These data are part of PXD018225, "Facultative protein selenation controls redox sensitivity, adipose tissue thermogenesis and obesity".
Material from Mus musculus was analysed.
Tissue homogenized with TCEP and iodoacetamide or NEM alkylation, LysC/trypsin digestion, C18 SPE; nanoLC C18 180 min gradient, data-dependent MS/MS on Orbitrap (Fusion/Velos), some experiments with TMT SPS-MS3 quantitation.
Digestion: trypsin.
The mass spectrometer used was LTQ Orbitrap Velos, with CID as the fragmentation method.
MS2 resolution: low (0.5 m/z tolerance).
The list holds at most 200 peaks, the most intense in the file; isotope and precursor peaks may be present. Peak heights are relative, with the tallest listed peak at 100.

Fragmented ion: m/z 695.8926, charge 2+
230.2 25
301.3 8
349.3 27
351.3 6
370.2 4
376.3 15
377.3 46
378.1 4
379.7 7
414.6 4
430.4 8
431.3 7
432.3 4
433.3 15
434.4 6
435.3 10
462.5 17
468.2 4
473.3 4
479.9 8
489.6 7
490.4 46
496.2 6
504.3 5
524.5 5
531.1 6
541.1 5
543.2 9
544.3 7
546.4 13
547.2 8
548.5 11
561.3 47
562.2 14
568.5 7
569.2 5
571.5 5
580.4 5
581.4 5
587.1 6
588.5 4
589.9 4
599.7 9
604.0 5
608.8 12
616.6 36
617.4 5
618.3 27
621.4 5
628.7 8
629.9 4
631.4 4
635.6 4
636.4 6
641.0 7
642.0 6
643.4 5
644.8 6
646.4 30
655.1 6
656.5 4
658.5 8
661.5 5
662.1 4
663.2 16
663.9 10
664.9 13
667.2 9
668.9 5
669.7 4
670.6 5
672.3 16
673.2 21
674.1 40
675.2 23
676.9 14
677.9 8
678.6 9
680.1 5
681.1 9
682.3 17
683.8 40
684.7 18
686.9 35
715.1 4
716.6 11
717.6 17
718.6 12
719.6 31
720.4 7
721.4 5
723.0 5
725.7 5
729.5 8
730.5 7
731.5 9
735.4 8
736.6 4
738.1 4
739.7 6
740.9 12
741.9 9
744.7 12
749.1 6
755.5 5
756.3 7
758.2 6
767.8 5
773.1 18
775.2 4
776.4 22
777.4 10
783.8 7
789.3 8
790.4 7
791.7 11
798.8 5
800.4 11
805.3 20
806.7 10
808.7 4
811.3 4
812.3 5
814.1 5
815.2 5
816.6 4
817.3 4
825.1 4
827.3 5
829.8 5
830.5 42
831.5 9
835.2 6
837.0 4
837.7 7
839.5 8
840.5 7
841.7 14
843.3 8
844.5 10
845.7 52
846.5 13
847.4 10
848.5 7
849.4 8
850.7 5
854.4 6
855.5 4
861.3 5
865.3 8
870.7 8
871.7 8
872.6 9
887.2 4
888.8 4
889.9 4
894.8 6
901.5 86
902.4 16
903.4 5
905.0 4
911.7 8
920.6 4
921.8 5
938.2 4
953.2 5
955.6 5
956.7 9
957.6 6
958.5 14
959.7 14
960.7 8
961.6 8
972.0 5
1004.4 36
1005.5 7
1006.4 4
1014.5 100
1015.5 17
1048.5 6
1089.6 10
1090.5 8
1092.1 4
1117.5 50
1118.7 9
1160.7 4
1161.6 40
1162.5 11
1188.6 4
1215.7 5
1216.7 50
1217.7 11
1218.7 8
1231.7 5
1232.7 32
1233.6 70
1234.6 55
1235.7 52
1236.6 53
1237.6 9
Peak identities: {"672.3": "y5+", "830.5": "y7+ +GT", "901.5": "y8+ +A", "1014.5": "y9+ +I", "377.3": "b1+ +(+229.16)-F", "490.4": "b2+ +I", "561.3": "b3+ +A", "618.3": "b4+ +G", "719.6": "b5+ +T", "776.4": "b6+ +G", "1004.4": "b7+ +C(+125.05)", "1117.5": "b8+ +L", "1216.7": "b9+ +V", "349.3": "a1+", "686.9": "prec-H2O++", "378.1": "b1+ isotope", "562.2": "b3+ isotope", "720.4": "b5+ isotope", "777.4": "b6+ isotope", "831.5": "y7+ isotope", "902.4": "y8+ isotope", "1005.5": "b7+ isotope", "1015.5": "y9+ isotope", "1118.7": "b8+ isotope", "1217.7": "b9+ isotope"}
ID: (+229.16)-FIAGTGC(+125.05)LVR
Confidence: high
Modifications: a TMT 6/10/11-plex tag on the N-terminus and N-ethylmaleimide on C7
Monoisotopic mass: 1389.7641 Da
Share of listed intensity explained: 31%
Cleavages seen: 9 of 9
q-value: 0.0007